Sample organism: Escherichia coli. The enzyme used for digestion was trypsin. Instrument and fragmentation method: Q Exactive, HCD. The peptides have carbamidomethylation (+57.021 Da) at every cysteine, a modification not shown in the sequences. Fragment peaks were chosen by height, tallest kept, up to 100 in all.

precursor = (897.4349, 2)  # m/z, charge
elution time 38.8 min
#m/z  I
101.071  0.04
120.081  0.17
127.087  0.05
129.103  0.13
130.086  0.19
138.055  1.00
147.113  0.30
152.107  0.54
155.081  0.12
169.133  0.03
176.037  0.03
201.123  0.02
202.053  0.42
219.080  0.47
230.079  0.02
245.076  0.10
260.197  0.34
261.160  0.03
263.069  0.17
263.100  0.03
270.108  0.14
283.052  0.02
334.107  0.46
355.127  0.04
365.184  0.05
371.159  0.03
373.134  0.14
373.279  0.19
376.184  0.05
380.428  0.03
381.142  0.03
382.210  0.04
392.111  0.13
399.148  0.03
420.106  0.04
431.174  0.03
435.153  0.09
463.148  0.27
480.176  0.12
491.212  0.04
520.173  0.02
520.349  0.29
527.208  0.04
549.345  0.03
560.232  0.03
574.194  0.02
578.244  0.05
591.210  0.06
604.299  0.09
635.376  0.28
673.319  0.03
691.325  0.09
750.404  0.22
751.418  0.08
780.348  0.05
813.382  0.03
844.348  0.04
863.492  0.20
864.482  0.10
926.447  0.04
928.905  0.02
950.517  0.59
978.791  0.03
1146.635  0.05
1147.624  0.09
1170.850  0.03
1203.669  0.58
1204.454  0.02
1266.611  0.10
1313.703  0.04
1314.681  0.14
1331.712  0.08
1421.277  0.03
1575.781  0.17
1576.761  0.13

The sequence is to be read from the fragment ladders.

Precursor at m/z 897.4349 and 2+, hence neutral mass 1792.855 Da.

Series: y; read from: C-terminus; start: water plus a proton (19.018):
y1 147.113: +128.095 = K
y2 260.197: +113.084 = L/I
y3 373.279: +113.082 = L/I
y4 520.349: +147.070 = F
y5 635.376: +115.027 = D
y6 750.404: +115.028 = D
y7 863.492: +113.088 = L/I
y8 950.517: +87.025 = S
y 1146.635: +196.118 = possibly P + V (order not shown)
y 1203.669: +57.034 = G
y 1331.712: +128.043 = Q
y 1575.781: +244.069 = possibly D + E, or M(+15.99) + P (order not shown)
Delta mass, final y ion to intact peptide (MH+): 218.08 = possibly A + M(+15.99), or M + S (order not shown)

Stepping through the b ions from the N-terminus, beginning from a proton (1.007):
b2 219.080: +218.073 = possibly A + M(+15.99), or M + S (order not shown)
b3 334.107: +115.027 = D
b4 463.148: +129.041 = E
b5 591.210: +128.062 = Q
b7 844.348: +253.138 = possibly P + R (order not shown)

These steps get as far as <218.073>DEQG<196.118>SLDDFLLK, leaving the gaps open. L is written for L/I.

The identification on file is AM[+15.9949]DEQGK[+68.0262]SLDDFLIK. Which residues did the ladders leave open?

218.073 Da is AM[+15.9949], whose residues add up to 218.073.
196.118 Da is K[+68.0262], whose residues add up to 196.121.
The peptide's calculated mass is 1792.855 Da.

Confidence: 99%
Peak annotations:
950.517,y8
1203.669,y10
219.080,b2
334.107,b3
260.197,y2
147.113,y1
520.349,y4
635.376,y5
463.148,b4
750.404,y6
863.492,y7
373.279,y3
130.086,y1-NH3
1575.781,y13
120.081,imm F
263.069,M[+15.9949]D internal
373.134,DEQ internal
1314.681,y11-NH3
270.108,b3-CH4SO
129.103,y1-H2O
392.111,M[+15.9949]DE internal
155.081,b2-CH4SO
245.076,DE internal
435.153,a4
1331.712,y11
591.210,b5
376.184,DFL internal
1146.635,y9
780.348,b7-CH4SO
844.348,b7
382.210,QGK[+68.0262] internal
491.212,LDDF internal
1313.703,y11-H2O
101.071,imm Q
355.127,DEQ-H2O internal
527.208,b5-CH4SO
261.160,FL internal
399.148,b4-CH4SO
431.174,SLDD internal
520.173,M[+15.9949]DEQ internal
201.123,SL internal